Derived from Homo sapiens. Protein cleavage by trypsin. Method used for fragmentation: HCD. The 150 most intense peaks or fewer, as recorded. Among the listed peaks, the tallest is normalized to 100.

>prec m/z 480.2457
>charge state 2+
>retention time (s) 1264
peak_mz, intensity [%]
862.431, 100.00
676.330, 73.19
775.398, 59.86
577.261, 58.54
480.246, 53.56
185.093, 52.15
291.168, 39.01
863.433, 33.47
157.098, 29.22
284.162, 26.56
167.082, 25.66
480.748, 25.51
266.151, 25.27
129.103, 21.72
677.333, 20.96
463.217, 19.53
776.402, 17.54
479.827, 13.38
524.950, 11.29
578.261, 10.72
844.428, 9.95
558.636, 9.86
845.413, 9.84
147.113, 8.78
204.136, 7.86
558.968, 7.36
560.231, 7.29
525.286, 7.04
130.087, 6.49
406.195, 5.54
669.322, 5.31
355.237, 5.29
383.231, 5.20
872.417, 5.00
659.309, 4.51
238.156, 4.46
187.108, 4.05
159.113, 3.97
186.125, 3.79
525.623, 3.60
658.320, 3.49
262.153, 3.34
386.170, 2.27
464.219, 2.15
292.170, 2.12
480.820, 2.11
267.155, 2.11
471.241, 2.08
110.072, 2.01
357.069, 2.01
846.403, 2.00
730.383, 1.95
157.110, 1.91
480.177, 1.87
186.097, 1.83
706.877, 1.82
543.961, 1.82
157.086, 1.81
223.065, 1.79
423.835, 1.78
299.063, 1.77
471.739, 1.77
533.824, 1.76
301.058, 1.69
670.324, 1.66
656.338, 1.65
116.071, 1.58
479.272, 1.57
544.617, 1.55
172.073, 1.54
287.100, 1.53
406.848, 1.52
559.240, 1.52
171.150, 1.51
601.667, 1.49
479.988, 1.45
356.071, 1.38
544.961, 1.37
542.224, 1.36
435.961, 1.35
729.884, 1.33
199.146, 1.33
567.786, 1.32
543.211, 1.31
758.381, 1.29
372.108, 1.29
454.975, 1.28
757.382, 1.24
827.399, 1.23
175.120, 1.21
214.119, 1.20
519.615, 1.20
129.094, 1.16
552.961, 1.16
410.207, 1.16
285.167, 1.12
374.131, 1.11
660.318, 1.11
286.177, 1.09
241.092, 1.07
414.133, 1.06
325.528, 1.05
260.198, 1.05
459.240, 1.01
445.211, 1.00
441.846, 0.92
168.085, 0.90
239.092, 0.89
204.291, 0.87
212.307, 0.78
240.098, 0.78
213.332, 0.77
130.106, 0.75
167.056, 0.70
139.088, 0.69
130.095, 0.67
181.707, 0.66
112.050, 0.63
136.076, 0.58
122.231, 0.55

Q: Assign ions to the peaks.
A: y1-H2O (129.103); y1-NH3 (130.087); y1-H2O M+1 (130.106); y1 (147.113); a2 (157.098); b2-H2O (167.082); b2-H2O M+1 (168.085); internal VV-CO (171.150); internal NG (172.073); b2 (185.093); b2 M+1 (186.097); y2-H2O (186.125); y2-NH3 (187.108); internal VV (199.146); y2 (204.136); internal VN (214.119); b3-H2O (266.151); b3-H2O M+1 (267.155); b3 (284.162); b3 M+1 (285.167); internal SVV (286.177); internal NGD (287.100); y3 (291.168); y3 M+1 (292.170); a4 (355.237); internal NGDS (374.131); b4 (383.231); internal VNGD (386.170); y4 (406.195); y5-H2O (445.211); y5 (463.217); y5 M+1 (464.219); parent-H2O^2 (471.241); parent-H2O^2 M+1 (471.739); parent^2 (480.246); parent^2 M+1 (480.748); y6-NH3 (560.231); y6 (577.261); y6 M+1 (578.261); y7-H2O (658.320); y7-NH3 (659.309); y7-NH3 M+1 (660.318); b7 (669.322); b7 M+1 (670.324); y7 (676.330); y7 M+1 (677.333); y8-H2O (757.382); y8 (775.398); y8 M+1 (776.402); y9-H2O (844.428); y9 (862.431); y9 M+1 (863.433)

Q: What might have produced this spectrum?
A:
  PSVVNGDSGK 0.99

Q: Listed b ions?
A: b2, b3, b4 and b7.

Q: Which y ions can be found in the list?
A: y1, y2, y3, y4, y5, y6, y7, y8 and y9.

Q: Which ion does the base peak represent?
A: mz=862.431; ion=y9; description=the last 9 residues (SVVNGDSGK), charge 1+

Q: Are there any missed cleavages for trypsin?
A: None were missed.